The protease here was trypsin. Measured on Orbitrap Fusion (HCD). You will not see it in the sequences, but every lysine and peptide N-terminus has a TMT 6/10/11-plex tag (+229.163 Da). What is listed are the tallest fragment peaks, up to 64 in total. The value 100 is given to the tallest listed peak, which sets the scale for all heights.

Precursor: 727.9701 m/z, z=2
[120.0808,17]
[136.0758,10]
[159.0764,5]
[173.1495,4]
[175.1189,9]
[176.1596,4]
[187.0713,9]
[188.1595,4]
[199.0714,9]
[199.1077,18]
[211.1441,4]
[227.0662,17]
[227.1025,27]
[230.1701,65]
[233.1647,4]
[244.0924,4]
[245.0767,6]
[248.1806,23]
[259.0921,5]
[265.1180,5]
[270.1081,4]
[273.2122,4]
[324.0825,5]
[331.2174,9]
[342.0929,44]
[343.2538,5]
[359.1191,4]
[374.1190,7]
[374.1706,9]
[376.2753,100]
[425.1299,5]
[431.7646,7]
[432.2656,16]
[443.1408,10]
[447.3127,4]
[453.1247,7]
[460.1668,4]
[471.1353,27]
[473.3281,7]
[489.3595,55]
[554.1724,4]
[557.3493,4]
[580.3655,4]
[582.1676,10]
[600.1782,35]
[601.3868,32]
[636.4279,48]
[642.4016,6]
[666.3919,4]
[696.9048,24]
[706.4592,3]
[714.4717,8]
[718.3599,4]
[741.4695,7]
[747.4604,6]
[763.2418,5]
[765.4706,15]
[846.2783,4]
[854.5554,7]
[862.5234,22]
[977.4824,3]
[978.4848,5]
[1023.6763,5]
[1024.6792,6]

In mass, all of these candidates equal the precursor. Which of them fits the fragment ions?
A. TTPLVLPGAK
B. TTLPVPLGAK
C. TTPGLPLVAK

A, namely TTPLVLPGAK.

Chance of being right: 99%
Assigned peaks:
230.17  tag ion
331.22  b1
376.28  y1
432.27  b2
447.31  y2
601.39  y4
642.40  b4
714.47  y5
741.47  b5
854.56  b6
1023.68  y8